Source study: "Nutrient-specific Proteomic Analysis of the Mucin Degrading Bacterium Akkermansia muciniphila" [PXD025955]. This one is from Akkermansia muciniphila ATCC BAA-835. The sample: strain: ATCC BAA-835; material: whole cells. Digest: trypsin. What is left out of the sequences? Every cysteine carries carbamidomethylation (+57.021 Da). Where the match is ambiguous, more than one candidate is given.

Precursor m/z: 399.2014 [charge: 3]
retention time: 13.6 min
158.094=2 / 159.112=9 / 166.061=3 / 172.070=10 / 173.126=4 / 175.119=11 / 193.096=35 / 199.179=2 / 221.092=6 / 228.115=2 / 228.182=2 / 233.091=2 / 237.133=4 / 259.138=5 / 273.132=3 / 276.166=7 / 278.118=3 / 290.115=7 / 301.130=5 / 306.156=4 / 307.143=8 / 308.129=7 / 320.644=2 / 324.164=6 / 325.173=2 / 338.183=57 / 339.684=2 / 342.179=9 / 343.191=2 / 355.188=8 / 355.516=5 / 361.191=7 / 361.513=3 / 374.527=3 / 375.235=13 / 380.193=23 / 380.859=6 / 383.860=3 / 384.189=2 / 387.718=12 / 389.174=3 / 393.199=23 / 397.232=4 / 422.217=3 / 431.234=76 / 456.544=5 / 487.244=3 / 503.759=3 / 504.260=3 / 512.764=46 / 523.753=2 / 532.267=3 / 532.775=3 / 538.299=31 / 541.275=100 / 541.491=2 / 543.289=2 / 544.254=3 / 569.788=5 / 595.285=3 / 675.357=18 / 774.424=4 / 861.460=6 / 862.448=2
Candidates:
1) GGGYSVHYVTR, probability 99%
Mods: none
Elemental formula: C53H78N16O16
Calculated monoisotopic mass: 1194.5782 Da
Explained intensity: 80%
Bond coverage: 10 of 10
Organism: Akkermansia muciniphila
Identified fragments: {"y(1)": 175.12, "y(2)": 276.17, "y(3)": 375.24, "y(4)": 538.30, "y(5)": 675.36, "y(5)²⁺": 338.18, "y(6)": 774.42, "y(6)²⁺": 387.72, "y(7)": 861.46, "y(7)²⁺": 431.23, "y(8)²⁺": 512.76, "y(8)³⁺": 342.18, "y(9)²⁺": 541.28, "y(10)²⁺": 569.79, "y(10)³⁺": 380.19, "b(3)": 172.07, "y(1)-NH3": 158.09, "y(2)-NH3": 259.14, "y(8)-H2O²⁺": 503.76, "y(9)-H2O²⁺": 532.27, "b(7)-H2O²⁺": 320.64, "prec-H2O³⁺": 393.20, "internal GY-CO": 193.10, "internal GY": 221.09, "internal VH": 237.13, "internal HY": 301.13, "internal SVH-H2O": 306.16, "internal SVH": 324.16, "y(8)-H2O²⁺+i": 504.26}